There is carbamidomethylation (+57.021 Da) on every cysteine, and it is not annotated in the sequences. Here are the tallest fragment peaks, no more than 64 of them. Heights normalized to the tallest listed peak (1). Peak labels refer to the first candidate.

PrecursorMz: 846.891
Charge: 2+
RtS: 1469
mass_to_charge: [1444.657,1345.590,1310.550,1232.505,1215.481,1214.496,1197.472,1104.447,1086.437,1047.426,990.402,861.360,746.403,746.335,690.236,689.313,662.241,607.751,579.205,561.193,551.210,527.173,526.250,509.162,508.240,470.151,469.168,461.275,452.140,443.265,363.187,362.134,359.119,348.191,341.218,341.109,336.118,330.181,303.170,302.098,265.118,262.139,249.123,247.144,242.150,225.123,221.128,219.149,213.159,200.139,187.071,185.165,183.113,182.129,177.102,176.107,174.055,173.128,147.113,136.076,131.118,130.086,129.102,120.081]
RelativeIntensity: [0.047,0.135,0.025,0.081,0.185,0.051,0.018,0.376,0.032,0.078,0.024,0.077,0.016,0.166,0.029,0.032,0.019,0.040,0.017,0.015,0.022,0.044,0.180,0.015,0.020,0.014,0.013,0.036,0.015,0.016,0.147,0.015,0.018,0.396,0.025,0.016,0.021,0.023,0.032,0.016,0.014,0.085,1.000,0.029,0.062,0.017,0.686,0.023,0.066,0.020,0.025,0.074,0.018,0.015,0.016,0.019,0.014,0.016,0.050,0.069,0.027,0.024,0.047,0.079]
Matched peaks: b2 (249.123) | a2 (221.128) | b3 (348.191) | y10 (1104.447) | y11-17 (1215.481) | y4 (526.250) | y6 (746.335) | y3 (363.187) | y12 (1345.590) | y2 (262.139) | y11 (1232.505) | imm. F (120.081) | y9 (1047.426) | y7 (861.360) | VL-28 internal (185.165) | imm. Y (136.076) | VL internal (213.159) | LQ internal (242.150) | y11-18 (1214.496) | y1 (147.113) | y13 (1444.657) | y1-18 (129.102) | y11-18^2+ (607.751) | b4 (461.275) | y10-18 (1086.437) | y5 (689.313) | FV internal (247.144) | GE internal (187.071) | VLQ internal (341.218) | y8 (990.402) | y1-17 (130.086) | FV-28 internal (219.149) | b3-18 (330.181) | DGY internal (336.118) | y4-18 (508.240) | GGED internal (359.119) | b4-18 (443.265) | GED internal (302.098) | YT internal (265.118)
Best match: TFVLQGGEDGYYTDK
Assignment confidence: 99%
PTMs: none
Backbone bonds with an ion: 13 of 14
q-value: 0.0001
Taxon: Acetivibrio thermocellus
Order not shown by the fragments: T1-F2

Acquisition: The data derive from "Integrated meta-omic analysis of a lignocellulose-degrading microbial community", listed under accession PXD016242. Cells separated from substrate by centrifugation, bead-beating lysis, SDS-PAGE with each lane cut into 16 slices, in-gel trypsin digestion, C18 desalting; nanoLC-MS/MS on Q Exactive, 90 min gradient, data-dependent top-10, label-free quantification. Experimental condition: organism: SEM1b microbial consortium (Ruminiclostridium thermocellum, Coprothermobacter proteolyticus, Methanothermobacter thermautotrophicus and others); material: cells from culture; medium: spruce cellulose medium; time: 13 h. Proteins were subjected to digestion with trypsin. The mass spectrometer used was Q Exactive, with HCD as the fragmentation method.